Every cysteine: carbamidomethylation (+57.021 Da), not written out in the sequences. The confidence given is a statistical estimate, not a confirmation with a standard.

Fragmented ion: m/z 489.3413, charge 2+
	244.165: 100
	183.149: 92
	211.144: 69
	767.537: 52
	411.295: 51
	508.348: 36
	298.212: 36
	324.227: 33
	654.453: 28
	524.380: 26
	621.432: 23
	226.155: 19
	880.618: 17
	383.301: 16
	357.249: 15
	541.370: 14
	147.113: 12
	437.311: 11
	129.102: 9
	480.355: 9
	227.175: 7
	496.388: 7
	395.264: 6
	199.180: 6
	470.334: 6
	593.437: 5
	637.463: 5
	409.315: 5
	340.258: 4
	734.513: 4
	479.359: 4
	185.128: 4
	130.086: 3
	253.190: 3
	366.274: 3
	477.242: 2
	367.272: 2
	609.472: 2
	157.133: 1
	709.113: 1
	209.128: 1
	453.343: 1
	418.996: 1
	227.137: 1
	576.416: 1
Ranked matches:
- PLLLAIIPK (confidence 99%)
Formula: C49H88N10O10
Calculated monoisotopic mass: 976.6685 Da
Precursor error: -0.5 ppm
Matched intensity: 90%
Cleavages seen: 8 of 8
Protein: Exportin-5 (XPO5, Q9HAV4)
Protein positions: 388-396
Observed mass: 976.668 Da
Residues the ladder does not order: none
Peak labels:
  147.113 y1
  244.165 y2
  357.249 y3
  470.334 y4
  541.370 y5
  654.453 y6
  767.537 y7
  880.618 y8
  211.144 b2
  324.227 b3
  437.311 b4
  508.348 b5
  621.432 b6
  734.513 b7
  129.102 y1-H2O
  130.086 y1-NH3
  226.155 y2-H2O
  227.137 y2-NH3
  183.149 a2
  409.315 a4
  480.355 a5
  593.437 a6
  157.133 internal-LA-CO
  185.128 internal-LA
  199.180 internal-LL-CO
  227.175 internal-LL
  298.212 internal-LLA
  340.258 internal-LLL
  395.264 internal-AIIP
  411.295 internal-LLLA

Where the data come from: The sample was prepared from Homo sapiens. Dissociation method: HCD.